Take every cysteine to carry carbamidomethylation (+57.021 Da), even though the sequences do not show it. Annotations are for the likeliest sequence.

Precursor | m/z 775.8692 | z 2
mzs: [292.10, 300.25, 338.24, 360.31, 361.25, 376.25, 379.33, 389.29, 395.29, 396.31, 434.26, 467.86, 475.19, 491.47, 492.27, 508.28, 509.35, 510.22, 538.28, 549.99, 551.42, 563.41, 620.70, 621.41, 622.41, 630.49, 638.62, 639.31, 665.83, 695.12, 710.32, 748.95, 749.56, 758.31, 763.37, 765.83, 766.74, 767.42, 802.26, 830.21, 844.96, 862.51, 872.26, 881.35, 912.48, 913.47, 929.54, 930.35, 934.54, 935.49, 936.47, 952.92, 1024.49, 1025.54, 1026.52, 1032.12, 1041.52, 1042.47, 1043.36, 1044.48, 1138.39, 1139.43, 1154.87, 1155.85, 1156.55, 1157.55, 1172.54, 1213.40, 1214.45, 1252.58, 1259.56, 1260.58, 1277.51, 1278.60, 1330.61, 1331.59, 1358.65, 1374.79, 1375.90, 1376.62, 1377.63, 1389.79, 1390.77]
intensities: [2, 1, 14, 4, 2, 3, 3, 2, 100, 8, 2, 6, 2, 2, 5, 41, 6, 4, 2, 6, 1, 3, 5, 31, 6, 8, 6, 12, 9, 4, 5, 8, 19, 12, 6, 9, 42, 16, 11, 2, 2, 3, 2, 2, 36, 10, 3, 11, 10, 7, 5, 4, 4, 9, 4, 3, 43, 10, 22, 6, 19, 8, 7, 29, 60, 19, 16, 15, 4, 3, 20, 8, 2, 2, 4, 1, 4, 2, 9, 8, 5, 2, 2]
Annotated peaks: {"292.10": "b3", "338.24": "y2", "395.29": "y3", "396.31": "y3 isotope", "492.27": "b5-H2O", "508.28": "y4", "509.35": "y4 isotope", "510.22": "b5", "621.41": "y5", "622.41": "y5 isotope", "630.49": "y10^2", "639.31": "b6", "665.83": "y11^2", "749.56": "y6", "766.74": "precursor-H2O^2", "802.26": "b7", "912.48": "y7", "913.47": "y7 isotope", "930.35": "b8", "1024.49": "y8-NH3", "1025.54": "b9-H2O", "1041.52": "y8", "1042.47": "y8 isotope", "1043.36": "b9", "1044.48": "b9 isotope", "1156.55": "b10", "1157.55": "b10 isotope", "1172.54": "y9", "1213.40": "b11", "1214.45": "b11 isotope", "1259.56": "y10", "1260.58": "y10 isotope", "1330.61": "y11", "1331.59": "y11 isotope", "1358.65": "b12-H2O", "1376.62": "b12", "1377.63": "b12 isotope"}
Match: GYASMEYQLIGYR
Confidence: very strong, 99%
Could also be: none close
Chemical formula: C70H103N17O21S
Matched intensity: 72%
Bond coverage: 11 of 12
Protein match: Elongation factor 4 (lepA, B1XK44)
Neutral mass: 1549.724 Da

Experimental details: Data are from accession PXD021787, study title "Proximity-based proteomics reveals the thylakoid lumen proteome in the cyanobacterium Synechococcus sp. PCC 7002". Species listed for the study: Synechococcus sp. and Picosynechococcus sp. PCC 7002. Sample conditions: strain: PCC 7002; material: cells; medium: A+ medium, 37 °C, continuous light; treatment: biotin-phenol 2.5 mM 30 min then H2O2 10 mM 1 min (APEX2 labelling); extract: streptavidin enrichment of biotinylated proteins, on-bead trypsin digest. The proteins were cleaved with trypsin. Instrument used: Q Exactive HF-X. The fragment scans are low resolution (about ±0.5 m/z).